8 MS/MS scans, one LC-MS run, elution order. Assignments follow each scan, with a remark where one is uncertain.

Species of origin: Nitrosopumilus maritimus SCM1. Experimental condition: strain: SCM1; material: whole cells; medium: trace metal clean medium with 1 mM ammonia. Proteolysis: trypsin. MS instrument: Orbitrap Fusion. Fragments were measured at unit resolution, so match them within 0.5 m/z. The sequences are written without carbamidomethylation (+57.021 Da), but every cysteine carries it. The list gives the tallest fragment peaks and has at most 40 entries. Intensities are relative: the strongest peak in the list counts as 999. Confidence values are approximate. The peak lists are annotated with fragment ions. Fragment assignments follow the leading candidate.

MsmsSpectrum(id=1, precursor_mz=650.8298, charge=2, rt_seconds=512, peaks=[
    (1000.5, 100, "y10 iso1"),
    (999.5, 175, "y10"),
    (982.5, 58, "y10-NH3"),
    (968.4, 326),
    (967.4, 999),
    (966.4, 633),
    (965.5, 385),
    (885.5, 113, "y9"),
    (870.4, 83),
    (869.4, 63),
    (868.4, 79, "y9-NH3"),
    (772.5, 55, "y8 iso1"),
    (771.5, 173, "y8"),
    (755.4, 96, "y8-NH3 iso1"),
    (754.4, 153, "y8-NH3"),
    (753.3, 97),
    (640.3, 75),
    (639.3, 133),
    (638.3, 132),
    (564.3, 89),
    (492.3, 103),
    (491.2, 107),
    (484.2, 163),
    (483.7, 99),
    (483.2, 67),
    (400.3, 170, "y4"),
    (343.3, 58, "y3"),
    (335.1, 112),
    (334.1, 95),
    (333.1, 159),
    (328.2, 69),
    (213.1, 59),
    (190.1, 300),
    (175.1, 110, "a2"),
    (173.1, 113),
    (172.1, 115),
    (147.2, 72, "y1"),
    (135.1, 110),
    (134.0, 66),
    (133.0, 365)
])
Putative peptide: SDVNNGNSLGPVK, 99%
Modifications: none
Cleavages seen: 6 of 12
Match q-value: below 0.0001
Precursor neutral mass: 1299.645 Da

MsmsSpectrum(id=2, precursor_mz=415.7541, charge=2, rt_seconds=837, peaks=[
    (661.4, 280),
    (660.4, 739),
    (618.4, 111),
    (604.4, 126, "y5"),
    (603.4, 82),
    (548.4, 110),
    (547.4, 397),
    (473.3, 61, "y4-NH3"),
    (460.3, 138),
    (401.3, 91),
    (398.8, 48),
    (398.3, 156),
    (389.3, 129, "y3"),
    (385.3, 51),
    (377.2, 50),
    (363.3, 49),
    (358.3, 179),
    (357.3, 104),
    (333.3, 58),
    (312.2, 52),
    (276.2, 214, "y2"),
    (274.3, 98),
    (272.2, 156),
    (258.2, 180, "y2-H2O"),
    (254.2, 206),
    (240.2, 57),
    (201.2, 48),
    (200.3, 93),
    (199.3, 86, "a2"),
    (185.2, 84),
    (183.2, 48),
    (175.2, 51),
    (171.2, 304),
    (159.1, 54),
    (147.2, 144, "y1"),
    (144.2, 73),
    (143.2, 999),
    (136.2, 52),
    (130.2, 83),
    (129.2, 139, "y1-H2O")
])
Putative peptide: ILNTLEK, 75%
Precursor neutral mass: 829.494 Da

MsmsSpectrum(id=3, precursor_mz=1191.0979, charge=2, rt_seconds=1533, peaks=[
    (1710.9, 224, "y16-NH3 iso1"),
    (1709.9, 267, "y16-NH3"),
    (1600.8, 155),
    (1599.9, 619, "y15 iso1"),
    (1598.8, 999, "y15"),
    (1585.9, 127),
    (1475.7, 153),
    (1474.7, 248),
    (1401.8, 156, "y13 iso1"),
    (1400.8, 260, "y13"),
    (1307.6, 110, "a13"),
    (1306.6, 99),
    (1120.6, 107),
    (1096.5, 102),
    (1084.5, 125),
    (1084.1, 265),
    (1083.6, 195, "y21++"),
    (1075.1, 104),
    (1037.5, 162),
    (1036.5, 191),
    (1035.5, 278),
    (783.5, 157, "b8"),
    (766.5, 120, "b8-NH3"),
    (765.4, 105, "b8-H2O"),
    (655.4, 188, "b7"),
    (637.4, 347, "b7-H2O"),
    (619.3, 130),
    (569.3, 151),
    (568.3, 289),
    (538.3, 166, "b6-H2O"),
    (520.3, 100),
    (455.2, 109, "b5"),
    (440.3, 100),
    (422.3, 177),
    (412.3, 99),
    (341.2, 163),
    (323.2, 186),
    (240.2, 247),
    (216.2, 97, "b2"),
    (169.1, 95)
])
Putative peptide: SQPAATVQPTPEQEDSIAALEAK, 60%
Precursor neutral mass: 2380.181 Da

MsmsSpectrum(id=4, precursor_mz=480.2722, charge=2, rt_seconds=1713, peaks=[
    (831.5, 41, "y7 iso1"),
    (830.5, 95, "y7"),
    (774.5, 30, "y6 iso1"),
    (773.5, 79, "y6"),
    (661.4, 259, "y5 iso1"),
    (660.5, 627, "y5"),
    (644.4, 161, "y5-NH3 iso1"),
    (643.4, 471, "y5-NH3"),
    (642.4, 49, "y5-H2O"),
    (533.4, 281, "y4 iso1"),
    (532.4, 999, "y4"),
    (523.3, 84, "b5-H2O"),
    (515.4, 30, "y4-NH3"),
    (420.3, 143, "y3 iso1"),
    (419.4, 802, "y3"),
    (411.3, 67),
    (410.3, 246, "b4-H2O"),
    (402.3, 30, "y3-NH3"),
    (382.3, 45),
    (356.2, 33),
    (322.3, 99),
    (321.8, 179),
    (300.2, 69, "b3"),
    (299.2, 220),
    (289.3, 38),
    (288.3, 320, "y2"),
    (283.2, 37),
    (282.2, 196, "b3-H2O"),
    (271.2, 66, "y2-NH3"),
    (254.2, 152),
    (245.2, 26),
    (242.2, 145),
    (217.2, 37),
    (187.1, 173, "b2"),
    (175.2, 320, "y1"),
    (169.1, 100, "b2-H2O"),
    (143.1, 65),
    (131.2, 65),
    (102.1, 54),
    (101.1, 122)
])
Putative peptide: EGLQLMIR, 99%
Modifications: none
Cleavages seen: 7 of 7
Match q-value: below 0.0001
Precursor neutral mass: 958.530 Da

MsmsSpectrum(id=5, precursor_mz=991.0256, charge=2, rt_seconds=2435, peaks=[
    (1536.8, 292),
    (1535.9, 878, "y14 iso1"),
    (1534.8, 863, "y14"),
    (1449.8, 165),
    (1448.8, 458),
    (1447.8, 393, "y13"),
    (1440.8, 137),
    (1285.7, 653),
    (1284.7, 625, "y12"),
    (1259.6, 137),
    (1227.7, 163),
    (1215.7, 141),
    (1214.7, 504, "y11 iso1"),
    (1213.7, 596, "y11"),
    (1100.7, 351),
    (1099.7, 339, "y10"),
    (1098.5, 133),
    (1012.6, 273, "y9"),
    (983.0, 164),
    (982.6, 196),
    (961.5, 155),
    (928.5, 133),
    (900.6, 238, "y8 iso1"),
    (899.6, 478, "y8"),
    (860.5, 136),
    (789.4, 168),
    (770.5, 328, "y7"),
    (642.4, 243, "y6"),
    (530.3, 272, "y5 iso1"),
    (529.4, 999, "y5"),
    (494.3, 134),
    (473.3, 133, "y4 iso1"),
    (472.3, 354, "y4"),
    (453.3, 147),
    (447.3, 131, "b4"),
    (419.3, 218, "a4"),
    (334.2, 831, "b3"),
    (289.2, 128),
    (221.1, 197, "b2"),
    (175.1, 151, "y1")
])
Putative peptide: YGLISYANSIEQIGPVTR, 99%
Modifications: none
Cleavages seen: 14 of 17
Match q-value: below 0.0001
Precursor neutral mass: 1980.037 Da

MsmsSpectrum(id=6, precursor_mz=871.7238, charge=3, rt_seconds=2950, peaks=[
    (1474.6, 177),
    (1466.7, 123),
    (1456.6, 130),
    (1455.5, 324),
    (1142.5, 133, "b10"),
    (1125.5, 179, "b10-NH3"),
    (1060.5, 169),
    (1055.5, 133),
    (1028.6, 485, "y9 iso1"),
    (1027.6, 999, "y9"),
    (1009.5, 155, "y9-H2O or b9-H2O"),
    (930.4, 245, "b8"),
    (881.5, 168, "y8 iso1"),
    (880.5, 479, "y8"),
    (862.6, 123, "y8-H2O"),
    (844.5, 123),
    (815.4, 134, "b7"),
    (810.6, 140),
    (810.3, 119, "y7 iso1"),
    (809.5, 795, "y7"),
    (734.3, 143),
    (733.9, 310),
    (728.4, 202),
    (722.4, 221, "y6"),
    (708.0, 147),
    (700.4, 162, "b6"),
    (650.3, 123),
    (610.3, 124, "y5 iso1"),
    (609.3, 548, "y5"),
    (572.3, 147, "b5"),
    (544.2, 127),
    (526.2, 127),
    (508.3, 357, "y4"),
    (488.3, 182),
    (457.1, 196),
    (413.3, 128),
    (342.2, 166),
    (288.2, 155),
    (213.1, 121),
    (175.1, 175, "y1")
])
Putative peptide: ELEEAQDDPDEDSIFASLTGFER, 99%
Modifications: none
Cleavages seen: 12 of 22
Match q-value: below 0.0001
Precursor neutral mass: 2612.150 Da

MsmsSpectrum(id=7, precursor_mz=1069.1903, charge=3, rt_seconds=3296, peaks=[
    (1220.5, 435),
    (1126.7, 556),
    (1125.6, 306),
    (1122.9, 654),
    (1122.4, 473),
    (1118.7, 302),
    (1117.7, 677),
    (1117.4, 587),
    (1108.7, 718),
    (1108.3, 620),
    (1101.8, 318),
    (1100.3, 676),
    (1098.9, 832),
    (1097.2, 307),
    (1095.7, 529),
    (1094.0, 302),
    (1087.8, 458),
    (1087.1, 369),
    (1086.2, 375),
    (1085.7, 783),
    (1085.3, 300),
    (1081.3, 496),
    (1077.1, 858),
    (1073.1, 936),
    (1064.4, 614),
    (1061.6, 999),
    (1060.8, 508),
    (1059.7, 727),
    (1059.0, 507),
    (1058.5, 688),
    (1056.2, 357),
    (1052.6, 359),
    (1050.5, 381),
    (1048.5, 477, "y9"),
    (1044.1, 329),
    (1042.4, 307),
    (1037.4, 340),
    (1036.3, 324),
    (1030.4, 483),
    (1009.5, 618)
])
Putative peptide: FTATITTGGPLWTQDGFYTVTAQQFNDPK, 60%
Precursor neutral mass: 3204.549 Da

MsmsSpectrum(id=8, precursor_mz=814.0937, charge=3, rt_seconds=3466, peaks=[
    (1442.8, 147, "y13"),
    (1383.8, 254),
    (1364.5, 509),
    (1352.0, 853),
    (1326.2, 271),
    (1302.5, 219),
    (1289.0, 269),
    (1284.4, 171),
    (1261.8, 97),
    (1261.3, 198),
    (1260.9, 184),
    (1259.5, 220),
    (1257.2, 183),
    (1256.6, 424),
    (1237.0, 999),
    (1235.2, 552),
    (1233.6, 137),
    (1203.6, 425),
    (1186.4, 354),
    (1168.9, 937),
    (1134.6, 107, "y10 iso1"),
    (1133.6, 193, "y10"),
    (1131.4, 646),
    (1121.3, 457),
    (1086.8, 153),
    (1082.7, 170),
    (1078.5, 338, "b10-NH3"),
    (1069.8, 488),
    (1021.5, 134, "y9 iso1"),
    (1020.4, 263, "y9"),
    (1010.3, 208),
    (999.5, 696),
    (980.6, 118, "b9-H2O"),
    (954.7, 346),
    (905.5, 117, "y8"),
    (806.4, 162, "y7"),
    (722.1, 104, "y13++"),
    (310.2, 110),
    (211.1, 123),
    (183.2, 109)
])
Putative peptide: LANDLAWTIPIVLDVDEETANK, 60%
Precursor neutral mass: 2439.259 Da